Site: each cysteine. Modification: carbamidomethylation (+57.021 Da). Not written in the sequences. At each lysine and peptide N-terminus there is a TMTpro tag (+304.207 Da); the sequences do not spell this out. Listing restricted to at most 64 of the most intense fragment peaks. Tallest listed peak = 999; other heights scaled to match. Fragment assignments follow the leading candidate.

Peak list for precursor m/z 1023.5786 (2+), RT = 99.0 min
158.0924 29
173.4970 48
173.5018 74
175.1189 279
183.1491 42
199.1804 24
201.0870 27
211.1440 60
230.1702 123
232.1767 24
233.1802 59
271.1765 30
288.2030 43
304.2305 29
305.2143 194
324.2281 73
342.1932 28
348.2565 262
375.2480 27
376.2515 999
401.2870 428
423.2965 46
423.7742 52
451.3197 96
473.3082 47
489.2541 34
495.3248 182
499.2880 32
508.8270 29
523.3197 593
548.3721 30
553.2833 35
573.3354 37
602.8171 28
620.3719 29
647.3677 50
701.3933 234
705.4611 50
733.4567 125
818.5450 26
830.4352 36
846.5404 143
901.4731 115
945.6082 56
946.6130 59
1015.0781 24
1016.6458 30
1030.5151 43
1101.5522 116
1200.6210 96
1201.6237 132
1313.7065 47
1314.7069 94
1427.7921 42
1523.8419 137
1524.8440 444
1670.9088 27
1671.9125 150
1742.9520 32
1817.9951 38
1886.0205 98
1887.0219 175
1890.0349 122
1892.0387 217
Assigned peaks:
m/z 158.0924: y1-NH3
m/z 175.1189: y1
m/z 183.1491: internal PL-CO
m/z 201.0870: internal AE
m/z 211.1440: internal PL
m/z 271.1765: y2-NH3
m/z 288.2030: y2
m/z 305.2143: tag ion
m/z 324.2281: internal PLL
m/z 348.2565: a1
m/z 376.2515: b1
m/z 401.2870: y3
m/z 423.2965: internal PLLV
m/z 495.3248: a2
m/z 499.2880: y4-NH3
m/z 523.3197: b2
m/z 573.3354: y5
m/z 620.3719: b3
m/z 701.3933: y7
m/z 705.4611: a4
m/z 733.4567: b4
m/z 818.5450: a5
m/z 830.4352: y8
m/z 846.5404: b5
m/z 901.4731: y9
m/z 945.6082: b6
m/z 946.6130: b6 13C
m/z 1016.6458: b7
m/z 1030.5151: y10
m/z 1101.5522: y11
m/z 1200.6210: y12
m/z 1201.6237: y12 13C
m/z 1313.7065: y13
m/z 1523.8419: y15
m/z 1670.9088: y16
Sequence: AFPLLVAEAEGAGDLLR
Posterior probability: 0.99
Close rivals: none
Mods: only the fixed ones
Elemental formula: C87[13C]7H153N21[15N]2O27
Error: -2.7 ppm
Backbone bonds with an ion: 14 of 16
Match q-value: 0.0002
Protein: Transmembrane protein 132E (Tmem132e, A0A096MJF9)
Taxon: Rattus norvegicus

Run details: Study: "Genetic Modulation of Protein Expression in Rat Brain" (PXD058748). Sample organism: Rattus norvegicus. The proteins underwent trypsin digestion. Tandem mass spectra were obtained on Orbitrap Fusion by means of HCD fragmentation.